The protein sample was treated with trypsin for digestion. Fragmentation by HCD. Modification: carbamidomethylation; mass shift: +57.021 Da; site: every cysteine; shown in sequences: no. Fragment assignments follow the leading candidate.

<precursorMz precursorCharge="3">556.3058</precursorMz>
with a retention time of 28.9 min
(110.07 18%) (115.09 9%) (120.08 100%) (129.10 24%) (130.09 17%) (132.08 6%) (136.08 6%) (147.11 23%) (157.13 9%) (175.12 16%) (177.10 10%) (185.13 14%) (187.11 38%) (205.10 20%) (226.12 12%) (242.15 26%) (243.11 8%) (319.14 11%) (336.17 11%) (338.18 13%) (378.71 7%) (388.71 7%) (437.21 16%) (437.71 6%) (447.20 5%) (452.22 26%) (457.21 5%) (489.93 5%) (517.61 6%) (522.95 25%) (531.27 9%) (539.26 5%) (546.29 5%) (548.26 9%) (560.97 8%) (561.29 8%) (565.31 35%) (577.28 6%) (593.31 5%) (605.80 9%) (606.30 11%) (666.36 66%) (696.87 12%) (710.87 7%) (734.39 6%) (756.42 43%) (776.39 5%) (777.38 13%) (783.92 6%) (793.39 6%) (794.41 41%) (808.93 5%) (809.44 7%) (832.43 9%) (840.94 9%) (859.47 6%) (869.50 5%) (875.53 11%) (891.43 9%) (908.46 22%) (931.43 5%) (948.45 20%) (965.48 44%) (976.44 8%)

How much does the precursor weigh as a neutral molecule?
1665.896 Da, from (m/z − 1.00728) × 3.

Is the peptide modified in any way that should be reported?
Negative.

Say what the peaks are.
immonium F = 120.08, immonium Y = 136.08, internal LA-CO = 157.13, y1 = 175.12, internal FG-CO = 177.10, internal LA = 185.13, internal FG = 205.10, internal NQ = 243.11, internal FGN = 319.14, y2 = 338.18, y6-H2O++ = 388.71, internal FGNQ = 447.20, y3 = 452.22, y9-NH3++ = 548.26, y4 = 565.31, y5 = 666.36, y6-NH3 = 777.38, y6 = 794.41, y7-NH3 = 891.43, y7 = 908.46, y8-NH3 = 948.45, y8 = 965.48

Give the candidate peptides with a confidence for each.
{"TLALRFGNQTLNYR": "98%"}

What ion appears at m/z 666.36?
mz=666.36; ion=y5; description=the last 5 residues (TLNYR), charge 1+